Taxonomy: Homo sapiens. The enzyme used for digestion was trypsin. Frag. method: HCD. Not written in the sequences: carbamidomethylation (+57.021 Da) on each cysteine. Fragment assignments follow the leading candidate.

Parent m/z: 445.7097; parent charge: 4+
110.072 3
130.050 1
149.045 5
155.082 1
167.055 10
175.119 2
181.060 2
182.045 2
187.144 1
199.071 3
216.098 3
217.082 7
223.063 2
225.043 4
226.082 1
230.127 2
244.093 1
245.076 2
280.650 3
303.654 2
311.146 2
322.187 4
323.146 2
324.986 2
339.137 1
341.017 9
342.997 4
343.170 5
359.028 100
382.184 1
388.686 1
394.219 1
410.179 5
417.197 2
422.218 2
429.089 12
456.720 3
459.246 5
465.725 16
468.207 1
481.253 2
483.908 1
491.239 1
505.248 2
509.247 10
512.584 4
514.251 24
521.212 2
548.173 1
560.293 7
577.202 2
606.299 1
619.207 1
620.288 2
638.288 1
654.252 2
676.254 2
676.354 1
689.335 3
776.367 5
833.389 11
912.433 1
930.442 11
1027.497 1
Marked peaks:
mz,ion
175.12,y1
322.19,y2
459.25,y3
230.13,y3++
560.29,y4
280.65,y4++
689.34,y5
776.37,y6
388.69,y6++
833.39,y7
417.20,y7++
930.44,y8
465.73,y8++
1027.50,y9
514.25,y9++
343.17,y9+++
512.58,y15+++
244.09,b2
912.43,y8-H2O
456.72,y8-H2O++
505.25,y9-H2O++
226.08,b2-H2O
216.10,a2
323.15,int(GGHA)
468.21,int(PPGSE)
110.07,imm H
Potential peptides:
* NESGGHAVPPGSETHFR selected as M+1 (medium)
* N(deam)ESGGHAVPPGSETHFR (very low)
The extra dalton could be deamidation or an isotope peak.
Organism: Homo sapiens; Measured neutral mass: 1778.810 Da (M+1 peak)